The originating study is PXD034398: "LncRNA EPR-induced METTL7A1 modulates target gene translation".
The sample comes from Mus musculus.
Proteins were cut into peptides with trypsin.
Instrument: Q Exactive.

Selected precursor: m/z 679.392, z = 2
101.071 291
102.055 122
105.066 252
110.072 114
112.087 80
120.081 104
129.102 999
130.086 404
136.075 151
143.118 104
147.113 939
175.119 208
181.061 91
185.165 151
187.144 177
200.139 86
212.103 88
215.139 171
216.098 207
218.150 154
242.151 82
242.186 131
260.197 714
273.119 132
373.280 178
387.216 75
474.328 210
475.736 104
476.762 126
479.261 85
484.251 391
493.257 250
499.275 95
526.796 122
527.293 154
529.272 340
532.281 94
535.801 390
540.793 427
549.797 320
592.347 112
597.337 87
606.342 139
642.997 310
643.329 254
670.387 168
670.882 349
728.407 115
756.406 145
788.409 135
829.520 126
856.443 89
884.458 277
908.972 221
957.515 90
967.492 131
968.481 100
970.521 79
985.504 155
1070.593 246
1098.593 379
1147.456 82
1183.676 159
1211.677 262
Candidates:
- REKDNIQTLLK | 99%
Modified residues: none
Theoretical neutral mass: 1356.7725 Da
Matched intensity: 68%
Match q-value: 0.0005
Organism: Mus musculus
Measured neutral mass: 1356.769 Da
Assigned peaks:
  101.07 imm Q
  102.06 imm E
  112.09 imm R-NH3
  129.10 y1-H2O+
  130.09 y1-NH3+
  147.11 y1+
  187.14 internal TL-CO
  215.14 internal TL
  242.15 internal IQ
  242.19 y2-H2O+
  260.20 y2+
  373.28 y3+
  474.33 y4+
  484.25 b8-H2O++
  493.26 b8++
  529.27 b4+
  540.79 b9-H2O++
  549.80 b9++
  597.34 b10-H2O++
  606.34 b10++
  670.39 precursor-H2O++
  670.88 precursor-NH3++
  728.41 a6+
  756.41 b6+
  829.52 y7+
  884.46 b7+
  957.52 a8+
  967.49 b8-H2O+
  968.48 b8-NH3+
  985.50 b8+
  1070.59 a9+
  1098.59 b9+
  1183.68 y10-H2O+
  1211.68 b10+